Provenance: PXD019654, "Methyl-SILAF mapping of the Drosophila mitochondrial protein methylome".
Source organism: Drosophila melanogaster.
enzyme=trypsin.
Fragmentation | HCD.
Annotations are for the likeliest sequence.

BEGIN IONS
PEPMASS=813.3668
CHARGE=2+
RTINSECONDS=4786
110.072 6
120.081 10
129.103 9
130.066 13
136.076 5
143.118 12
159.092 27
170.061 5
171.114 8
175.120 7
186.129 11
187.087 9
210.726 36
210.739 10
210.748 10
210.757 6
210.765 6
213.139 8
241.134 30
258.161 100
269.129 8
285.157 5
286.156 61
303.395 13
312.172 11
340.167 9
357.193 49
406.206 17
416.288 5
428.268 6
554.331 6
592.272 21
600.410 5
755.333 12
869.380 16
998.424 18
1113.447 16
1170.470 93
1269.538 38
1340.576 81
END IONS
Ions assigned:
ion	m/z
y1	175.12
y4	406.21
y6	592.27
y7	755.33
y8	869.38
y9	998.42
y10	1113.45
y11	1170.47
y12	1269.54
y13	1340.58
b2	286.16
b3	357.19
a2	258.16
int(VA-CO)	143.12
int(VA)	171.11
imm. Y	136.08
imm. W	159.09
Possible sequences: {"WVAVGDENYGEGSSR": "almost certain"}
Modified residues: none; Mass error: +4.5 ppm; Explained intensity: 71%; Backbone bonds with an ion: 10 of 14; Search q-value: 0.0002; Source protein: Aconitate hydratase, mitochondrial (mAcon1, Q9VIE8); Location: 665-679; Organism: Drosophila melanogaster; Order not fixed by the main ion series: W1-V2, G10-E11, G12-S14